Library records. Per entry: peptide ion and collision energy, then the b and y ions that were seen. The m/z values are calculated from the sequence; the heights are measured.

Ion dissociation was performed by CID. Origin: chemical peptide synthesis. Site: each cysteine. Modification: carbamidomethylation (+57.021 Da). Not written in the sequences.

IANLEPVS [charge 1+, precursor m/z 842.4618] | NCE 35
mz 299.171; intensity 70; label b3 / mz 302.171; intensity 100; label y3 / mz 412.255; intensity 50; label b4 / mz 431.214; intensity 70; label y4 / mz 541.298; intensity 999; label b5
mz 544.298; intensity 10; label y5 / mz 638.351; intensity 40; label b6 / mz 658.341; intensity 30; label y6 / mz 737.419; intensity 400; label b7

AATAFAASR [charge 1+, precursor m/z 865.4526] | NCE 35
mz 244.129; intensity 71; label b3 / mz 315.166; intensity 36; label b4 / mz 333.188; intensity 250; label y3 / mz 404.225; intensity 606; label y4 / mz 462.235; intensity 999; label b5
mz 533.272; intensity 963; label b6 / mz 551.294; intensity 285; label y5 / mz 604.309; intensity 820; label b7 / mz 622.331; intensity 856; label y6 / mz 691.341; intensity 714; label b8
mz 723.378; intensity 606; label y7 / mz 794.416; intensity 250; label y8

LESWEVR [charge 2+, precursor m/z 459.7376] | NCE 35
mz 243.134; intensity 789; label b2 / mz 274.187; intensity 160; label y2 / mz 330.166; intensity 230; label b3 / mz 338.674; intensity 40; label y5++ / mz 403.230; intensity 150; label y3
mz 516.245; intensity 20; label b4 / mz 589.309; intensity 210; label y4 / mz 645.288; intensity 40; label b5 / mz 676.341; intensity 999; label y5 / mz 744.356; intensity 30; label b6
mz 805.384; intensity 100; label y6

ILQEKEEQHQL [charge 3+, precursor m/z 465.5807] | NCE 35
mz 199.113; intensity 140; label y3++ / mz 227.175; intensity 110; label b2 / mz 355.234; intensity 20; label b3 / mz 456.233; intensity 50; label y7++ / mz 520.754; intensity 80; label y8++
mz 568.291; intensity 20; label b9++ / mz 584.783; intensity 999; label y9++ / mz 632.320; intensity 10; label b10++ / mz 641.325; intensity 310; label y10++

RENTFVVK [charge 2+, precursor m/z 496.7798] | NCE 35
mz 147.113; intensity 90; label y1 / mz 246.181; intensity 240; label y2 / mz 246.663; intensity 20; label y4++ / mz 286.151; intensity 20; label b2 / mz 324.659; intensity 60; label b5++
mz 345.250; intensity 50; label y3 / mz 374.193; intensity 50; label b6++ / mz 400.194; intensity 20; label b3 / mz 423.727; intensity 20; label b7++ / mz 501.242; intensity 70; label b4
mz 593.366; intensity 10; label y5 / mz 648.310; intensity 340; label b5 / mz 707.409; intensity 20; label y6 / mz 747.378; intensity 999; label b6 / mz 836.451; intensity 20; label y7
mz 846.447; intensity 699; label b7

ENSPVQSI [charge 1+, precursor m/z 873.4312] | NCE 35
mz 347.193; intensity 140; label y3 / mz 446.261; intensity 10; label y4 / mz 527.246; intensity 150; label b5 / mz 543.314; intensity 999; label y5 / mz 630.346; intensity 509; label y6
mz 655.305; intensity 280; label b6 / mz 742.337; intensity 420; label b7 / mz 744.389; intensity 10; label y7

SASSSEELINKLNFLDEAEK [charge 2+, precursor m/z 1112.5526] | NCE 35
mz 333.140; intensity 18; label b4 / mz 347.193; intensity 70; label y3 / mz 476.235; intensity 228; label y4 / mz 549.215; intensity 88; label b6 / mz 573.786; intensity 70; label b11++
mz 591.262; intensity 140; label y5 / mz 603.822; intensity 70; label y10++ / mz 630.328; intensity 35; label b12++ / mz 678.258; intensity 70; label b7 / mz 687.349; intensity 140; label b13++
mz 704.346; intensity 193; label y6 / mz 773.927; intensity 158; label y13++ / mz 791.342; intensity 88; label b8 / mz 817.425; intensity 88; label b15++ / mz 838.449; intensity 88; label y14++
mz 851.415; intensity 403; label y7 / mz 874.939; intensity 35; label b16++ / mz 902.970; intensity 70; label y15++ / mz 904.426; intensity 175; label b9 / mz 939.460; intensity 175; label b17++
mz 946.486; intensity 53; label y16++ / mz 965.457; intensity 614; label y8 / mz 974.979; intensity 88; label b18++ / mz 990.002; intensity 123; label y17++ / mz 1018.469; intensity 175; label b10
mz 1033.518; intensity 298; label y18++ / mz 1039.500; intensity 228; label b19++ / mz 1069.037; intensity 315; label y19++ / mz 1078.542; intensity 526; label y9 / mz 1146.564; intensity 70; label b11
mz 1206.636; intensity 263; label y10 / mz 1259.648; intensity 315; label b12 / mz 1320.679; intensity 999; label y11 / mz 1373.691; intensity 210; label b13 / mz 1433.763; intensity 648; label y12
mz 1520.759; intensity 158; label b14 / mz 1546.848; intensity 368; label y13 / mz 1633.843; intensity 140; label b15 / mz 1675.890; intensity 105; label y14 / mz 1748.870; intensity 315; label b16
mz 1877.913; intensity 88; label b17 / mz 1948.950; intensity 105; label b18 / mz 1978.997; intensity 35; label y17

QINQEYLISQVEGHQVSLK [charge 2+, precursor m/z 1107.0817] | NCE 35
mz 347.229; intensity 70; label y3 / mz 356.193; intensity 20; label b3 / mz 446.297; intensity 40; label y4 / mz 484.251; intensity 20; label b4 / mz 498.777; intensity 20; label y9++
mz 562.807; intensity 30; label y10++ / mz 574.356; intensity 60; label y5 / mz 606.323; intensity 40; label y11++ / mz 613.294; intensity 20; label b5 / mz 662.865; intensity 20; label y12++
mz 711.415; intensity 50; label y6 / mz 719.407; intensity 80; label y13++ / mz 768.436; intensity 260; label y7 / mz 776.357; intensity 50; label b6 / mz 800.938; intensity 40; label y14++
mz 820.407; intensity 20; label b14++ / mz 865.460; intensity 60; label y15++ / mz 884.437; intensity 10; label b15++ / mz 889.441; intensity 110; label b7 / mz 897.479; intensity 250; label y8
mz 929.489; intensity 60; label y16++ / mz 933.971; intensity 60; label b16++ / mz 977.487; intensity 110; label b17++ / mz 986.510; intensity 200; label y17++ / mz 996.547; intensity 210; label y9
mz 1002.525; intensity 150; label b8 / mz 1034.029; intensity 80; label b18++ / mz 1043.052; intensity 290; label y18++ / mz 1089.557; intensity 999; label b9 / mz 1124.606; intensity 100; label y10
mz 1211.638; intensity 929; label y11 / mz 1217.616; intensity 40; label b10 / mz 1316.684; intensity 50; label b11 / mz 1324.722; intensity 330; label y12 / mz 1437.806; intensity 180; label y13
mz 1445.727; intensity 30; label b12 / mz 1502.749; intensity 10; label b13 / mz 1600.869; intensity 100; label y14 / mz 1639.807; intensity 60; label b14 / mz 1729.912; intensity 40; label y15
mz 1767.866; intensity 50; label b15 / mz 1866.934; intensity 80; label b16 / mz 1972.013; intensity 20; label y17

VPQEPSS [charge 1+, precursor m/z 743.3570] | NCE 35
mz 290.135; intensity 170; label y3 / mz 325.187; intensity 50; label b3 / mz 419.177; intensity 50; label y4 / mz 454.230; intensity 999; label b4 / mz 547.236; intensity 70; label y5
mz 551.282; intensity 50; label b5 / mz 638.314; intensity 100; label b6 / mz 644.289; intensity 400; label y6

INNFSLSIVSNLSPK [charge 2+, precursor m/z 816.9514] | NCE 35
mz 244.166; intensity 50; label y2 / mz 331.198; intensity 150; label y3 / mz 342.177; intensity 50; label b3 / mz 444.282; intensity 60; label y4 / mz 472.774; intensity 20; label y9++
mz 489.246; intensity 90; label b4 / mz 558.325; intensity 170; label y5 / mz 572.832; intensity 20; label y11++ / mz 576.278; intensity 60; label b5 / mz 645.357; intensity 490; label y6
mz 646.366; intensity 80; label y12++ / mz 689.362; intensity 100; label b6 / mz 703.388; intensity 180; label y13++ / mz 744.425; intensity 999; label y7 / mz 760.409; intensity 60; label y14++
mz 776.394; intensity 110; label b7 / mz 857.509; intensity 500; label y8 / mz 889.478; intensity 140; label b8 / mz 944.541; intensity 799; label y9 / mz 988.546; intensity 130; label b9
mz 1057.625; intensity 320; label y10 / mz 1075.578; intensity 40; label b10 / mz 1144.657; intensity 579; label y11 / mz 1189.621; intensity 30; label b11 / mz 1291.726; intensity 120; label y12
mz 1302.705; intensity 160; label b12 / mz 1389.737; intensity 170; label b13 / mz 1405.769; intensity 80; label y13

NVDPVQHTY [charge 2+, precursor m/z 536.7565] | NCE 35
mz 182.081; intensity 40; label y1 / mz 214.119; intensity 360; label b2 / mz 329.146; intensity 140; label b3 / mz 372.687; intensity 40; label y6++ / mz 420.188; intensity 60; label y3
mz 430.201; intensity 50; label y7++ / mz 446.220; intensity 120; label b8++ / mz 479.735; intensity 60; label y8++ / mz 525.267; intensity 20; label b5 / mz 548.246; intensity 30; label y4
mz 647.315; intensity 10; label y5 / mz 653.325; intensity 30; label b6 / mz 744.367; intensity 420; label y6 / mz 790.384; intensity 20; label b7 / mz 859.394; intensity 999; label y7
mz 891.432; intensity 30; label b8

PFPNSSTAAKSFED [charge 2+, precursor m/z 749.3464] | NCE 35
mz 245.128; intensity 90; label b2 / mz 263.087; intensity 10; label y2 / mz 384.182; intensity 60; label y7++ / mz 410.156; intensity 10; label y3 / mz 434.706; intensity 20; label y8++
mz 456.224; intensity 20; label b4 / mz 478.222; intensity 10; label y9++ / mz 497.188; intensity 30; label y4 / mz 501.256; intensity 10; label b10++ / mz 543.256; intensity 30; label b5
mz 544.772; intensity 40; label b11++ / mz 618.306; intensity 150; label b12++ / mz 625.283; intensity 140; label y5 / mz 627.286; intensity 999; label y12++ / mz 630.288; intensity 40; label b6
mz 682.828; intensity 380; label b13++ / mz 696.320; intensity 120; label y6 / mz 700.820; intensity 160; label y13++ / mz 731.336; intensity 410; label b7 / mz 767.357; intensity 70; label y7
mz 802.373; intensity 40; label b8 / mz 868.405; intensity 60; label y8 / mz 873.410; intensity 60; label b9 / mz 955.437; intensity 60; label y9 / mz 1001.505; intensity 80; label b10
mz 1042.469; intensity 50; label y10 / mz 1088.537; intensity 30; label b11 / mz 1156.512; intensity 20; label y11 / mz 1235.605; intensity 60; label b12 / mz 1253.564; intensity 410; label y12

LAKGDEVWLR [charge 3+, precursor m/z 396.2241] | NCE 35
mz 157.115; intensity 20; label b3++ / mz 175.119; intensity 30; label y1 / mz 185.128; intensity 20; label b2 / mz 237.645; intensity 230; label y3++ / mz 243.140; intensity 30; label b5++
mz 287.179; intensity 90; label y4++ / mz 288.203; intensity 210; label y2 / mz 307.661; intensity 70; label b6++ / mz 313.223; intensity 20; label b3 / mz 357.195; intensity 360; label b7++
mz 450.235; intensity 100; label b8++ / mz 474.282; intensity 999; label y3 / mz 485.272; intensity 10; label b5 / mz 501.772; intensity 110; label y8++ / mz 506.777; intensity 10; label b9++
mz 537.291; intensity 100; label y9++ / mz 573.351; intensity 50; label y4 / mz 614.314; intensity 370; label b6 / mz 713.383; intensity 160; label b7